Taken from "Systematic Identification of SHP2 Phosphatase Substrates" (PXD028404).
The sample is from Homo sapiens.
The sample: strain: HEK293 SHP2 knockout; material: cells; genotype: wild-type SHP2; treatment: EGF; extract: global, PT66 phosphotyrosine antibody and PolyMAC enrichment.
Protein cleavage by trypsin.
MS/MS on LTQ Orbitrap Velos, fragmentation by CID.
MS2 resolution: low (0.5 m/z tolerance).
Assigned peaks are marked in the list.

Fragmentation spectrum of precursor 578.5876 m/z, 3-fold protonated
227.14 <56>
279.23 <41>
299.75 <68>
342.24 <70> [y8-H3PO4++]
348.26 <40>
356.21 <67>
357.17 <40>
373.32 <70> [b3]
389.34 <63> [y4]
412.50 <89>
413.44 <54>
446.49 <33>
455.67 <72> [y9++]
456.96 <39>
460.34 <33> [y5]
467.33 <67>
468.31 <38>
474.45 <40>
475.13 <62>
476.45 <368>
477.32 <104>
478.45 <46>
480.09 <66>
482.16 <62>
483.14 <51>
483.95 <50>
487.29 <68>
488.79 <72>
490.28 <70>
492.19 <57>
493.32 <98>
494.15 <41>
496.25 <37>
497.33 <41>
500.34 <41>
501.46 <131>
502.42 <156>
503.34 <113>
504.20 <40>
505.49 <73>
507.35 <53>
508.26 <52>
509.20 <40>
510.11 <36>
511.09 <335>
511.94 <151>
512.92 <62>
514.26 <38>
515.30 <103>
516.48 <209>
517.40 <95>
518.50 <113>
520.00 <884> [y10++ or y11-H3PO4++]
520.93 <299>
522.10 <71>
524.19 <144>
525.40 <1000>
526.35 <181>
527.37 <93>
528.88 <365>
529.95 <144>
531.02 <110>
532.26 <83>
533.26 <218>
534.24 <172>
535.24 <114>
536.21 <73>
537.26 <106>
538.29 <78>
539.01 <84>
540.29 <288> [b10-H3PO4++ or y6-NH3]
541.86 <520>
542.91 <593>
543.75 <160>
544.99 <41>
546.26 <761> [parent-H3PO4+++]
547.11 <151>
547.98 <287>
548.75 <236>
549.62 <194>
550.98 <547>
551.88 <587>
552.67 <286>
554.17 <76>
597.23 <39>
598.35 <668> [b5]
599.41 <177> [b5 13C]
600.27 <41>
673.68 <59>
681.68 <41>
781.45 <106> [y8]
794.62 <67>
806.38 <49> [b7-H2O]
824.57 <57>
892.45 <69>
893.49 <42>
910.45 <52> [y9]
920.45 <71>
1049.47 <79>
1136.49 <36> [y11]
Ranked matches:
  RSEPQPEEGS[+79.9663]PAGGQK	confident
Mods: phosphorylation on S10; Molecular formula: C67H109N22O30P; Calculated monoisotopic mass: 1732.7418 Da; Intensity explained: 23%; Bonds covered: 6 of 15; Species: Homo sapiens; Measured neutral mass: 1732.741 Da; Residues whose order the peaks leave open: R1-E3, P4-Q5, P6-E7, G9-P11, G13-K16